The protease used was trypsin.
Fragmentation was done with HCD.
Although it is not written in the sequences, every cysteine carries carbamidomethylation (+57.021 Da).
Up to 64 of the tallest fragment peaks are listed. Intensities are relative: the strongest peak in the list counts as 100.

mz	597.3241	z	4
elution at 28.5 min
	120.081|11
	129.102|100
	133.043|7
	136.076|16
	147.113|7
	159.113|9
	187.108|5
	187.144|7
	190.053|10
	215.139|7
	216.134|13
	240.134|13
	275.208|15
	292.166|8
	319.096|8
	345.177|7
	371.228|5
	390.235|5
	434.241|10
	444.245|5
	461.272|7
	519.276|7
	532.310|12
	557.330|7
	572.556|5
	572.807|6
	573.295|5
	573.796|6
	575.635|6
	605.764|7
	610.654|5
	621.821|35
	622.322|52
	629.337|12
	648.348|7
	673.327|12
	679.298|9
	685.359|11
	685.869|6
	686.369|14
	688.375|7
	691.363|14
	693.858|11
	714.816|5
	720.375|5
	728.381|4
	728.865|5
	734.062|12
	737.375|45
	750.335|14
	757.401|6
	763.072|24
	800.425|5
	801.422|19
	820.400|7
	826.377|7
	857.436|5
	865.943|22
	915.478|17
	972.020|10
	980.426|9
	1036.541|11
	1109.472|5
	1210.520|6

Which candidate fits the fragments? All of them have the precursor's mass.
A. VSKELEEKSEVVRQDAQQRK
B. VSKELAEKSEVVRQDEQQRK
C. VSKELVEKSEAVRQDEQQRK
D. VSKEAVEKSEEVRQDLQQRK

Option C.

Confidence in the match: 0.99
Peak labels: 129.102 = y1-H2O | 737.375 = y12^2 | 763.072 = y19^3 | 865.943 = y14^2 | 801.422 = y13^2 | 915.478 = y15^2 | 691.363 = y17^3 | 734.062 = y18^3 | 629.337 = y10^2 | 1036.541 = y17^2 | 693.858 = y11^2 | 972.020 = y16^2 | 159.113 = a2 | 147.113 = y1 | 557.330 = b5 | 688.375 = y5 | 648.348 = y16^3 | 345.177 = internal SKE | 572.807 = y19^4 isotope | 572.556 = y19^4 | 371.228 = internal KEL | 728.865 = y12-NH3^2 | 610.654 = y15^3 | 444.245 = b4 | 187.108 = b2 | 857.436 = y14-NH3^2